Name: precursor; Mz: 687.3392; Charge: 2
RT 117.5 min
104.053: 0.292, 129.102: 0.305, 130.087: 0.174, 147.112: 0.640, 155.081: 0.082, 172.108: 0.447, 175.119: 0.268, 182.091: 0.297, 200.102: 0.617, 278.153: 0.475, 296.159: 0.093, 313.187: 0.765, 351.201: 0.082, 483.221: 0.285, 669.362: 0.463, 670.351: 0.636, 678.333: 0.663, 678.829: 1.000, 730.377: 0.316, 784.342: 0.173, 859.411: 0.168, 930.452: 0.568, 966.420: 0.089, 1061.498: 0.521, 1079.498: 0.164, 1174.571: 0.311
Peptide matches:
- QALMAEHMALMK (99%)
Theoretical neutral mass: 1372.6665 Da
Precursor mass error: -2.0 ppm
Intensity explained: 83%
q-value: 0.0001
Precursor neutral mass: 1372.664 Da
Order not fixed by the main ion series: Q1-A2, H7-L10
Labelled peaks: 104.053 = immonium M | 129.102 = y1-H2O | 130.087 = y1-NH3 | 147.112 = y1 | 172.108 = a2 | 182.091 = b2-H2O | 200.102 = b2 | 278.153 = y2 | 296.159 = b3-NH3 | 313.187 = b3 | 483.221 = b9-H2O^2+ | 678.333 = parent-H2O^2+ | 678.829 = parent-NH3^2+ | 730.377 = y6 | 859.411 = y7 | 930.452 = y8 | 966.420 = b9-NH3 | 1061.498 = y9 | 1079.498 = b10-NH3 | 1174.571 = y10

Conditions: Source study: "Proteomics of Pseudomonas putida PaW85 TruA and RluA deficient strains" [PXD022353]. Organism: Pseudomonas putida KT2440. Sample details: strain: PaW85 (KT2440 isogenic); material: whole cells; genotype: wild type; medium: M9 glucose + casamino acids; time: mid-log phase. Digestion protease: trypsin. Measured on LTQ Orbitrap XL.